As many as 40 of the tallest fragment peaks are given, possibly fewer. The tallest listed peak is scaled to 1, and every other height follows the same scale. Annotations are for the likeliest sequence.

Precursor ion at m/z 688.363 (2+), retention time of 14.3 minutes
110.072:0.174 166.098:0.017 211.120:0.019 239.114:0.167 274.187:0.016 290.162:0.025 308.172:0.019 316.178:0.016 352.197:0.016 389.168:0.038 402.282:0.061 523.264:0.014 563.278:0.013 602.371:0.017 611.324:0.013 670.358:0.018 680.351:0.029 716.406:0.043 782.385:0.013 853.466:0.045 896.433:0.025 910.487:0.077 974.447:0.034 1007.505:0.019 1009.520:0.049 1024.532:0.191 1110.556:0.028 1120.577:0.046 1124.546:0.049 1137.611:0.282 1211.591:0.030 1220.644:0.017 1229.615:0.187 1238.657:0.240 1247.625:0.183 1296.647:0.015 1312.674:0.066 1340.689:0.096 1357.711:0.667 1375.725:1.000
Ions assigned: y3+ +VRK (402.282) | y6+ +NAE (716.406) | y7+ +H (853.466) | y8+ +G (910.487) | y9+ +N (1024.532) | y10+ +I (1137.611) | y11+ +T (1238.657) | b2+ +HT (239.114) | b3+ +I (352.197) | b5+ +NG (523.264) | b9+ (974.447) | b11+ +VR (1229.615) | y9-NH3+ (1007.505) | y11-H2O+ (1220.644) | y11-NH3++ (611.324) | a2+ (211.120) | precursor+ (1375.725) | Imm-H (110.072)
Leading candidate: HTINGHNAEVRK [secure]
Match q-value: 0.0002 | Protein match: Heterogeneous nuclear ribonucleoproteins A2/B1 (HNRNPA2B1, P22626) | Residues the ladder does not order: N7-E9, V10-R11

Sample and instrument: The biological material was derived from Homo sapiens. Sample conditions: extract: MHC class I immunoprecipitated peptides. These peptides were analyzed without prior protease digestion. The spectra were recorded on orbitrap.